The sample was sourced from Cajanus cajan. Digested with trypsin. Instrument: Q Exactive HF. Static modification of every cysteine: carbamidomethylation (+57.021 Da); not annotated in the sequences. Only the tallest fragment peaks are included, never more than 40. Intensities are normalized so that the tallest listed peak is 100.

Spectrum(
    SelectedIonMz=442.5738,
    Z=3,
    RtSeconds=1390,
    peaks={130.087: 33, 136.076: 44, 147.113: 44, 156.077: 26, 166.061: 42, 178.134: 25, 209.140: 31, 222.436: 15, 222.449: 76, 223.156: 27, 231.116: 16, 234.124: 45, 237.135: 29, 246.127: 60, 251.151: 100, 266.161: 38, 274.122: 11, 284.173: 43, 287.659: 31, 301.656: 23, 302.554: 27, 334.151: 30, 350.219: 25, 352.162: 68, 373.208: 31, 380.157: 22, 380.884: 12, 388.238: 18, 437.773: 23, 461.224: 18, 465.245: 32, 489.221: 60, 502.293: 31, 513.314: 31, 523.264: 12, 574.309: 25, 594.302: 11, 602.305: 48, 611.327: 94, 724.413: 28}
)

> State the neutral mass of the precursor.
With 1.00728 as the proton mass, (m/z − 1.00728) × 3 = 1324.700 Da.

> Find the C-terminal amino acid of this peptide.
Lysine, written K.

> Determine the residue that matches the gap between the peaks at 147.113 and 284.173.
Observed 137.060, residue mass 137.059, matched to histidine (H).

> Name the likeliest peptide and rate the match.
LHVDHLAQQHK (high, 99%)

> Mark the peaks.
130.09: y1-NH3 | 147.11: y1 | 223.16: a2 | 251.15: b2 | 266.16: y2-H2O | 284.17: y2 | 301.66: b5++ | 350.22: b3 | 352.16: int(HVD) | 465.25: b4 | 489.22: int(HVDH) | 523.26: y4-NH3 | 574.31: a5 | 594.30: y5-NH3 | 602.31: b5 | 611.33: y5 | 724.41: y6

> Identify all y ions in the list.
y1, y2, y5 and y6.

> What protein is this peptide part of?
Beta-lactamase-like protein 2 (KK1_007844, A0A151U787), residues 475 to 485.

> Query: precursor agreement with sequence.
Theory gives m/z 442.5739; the error is then -0.3 ppm.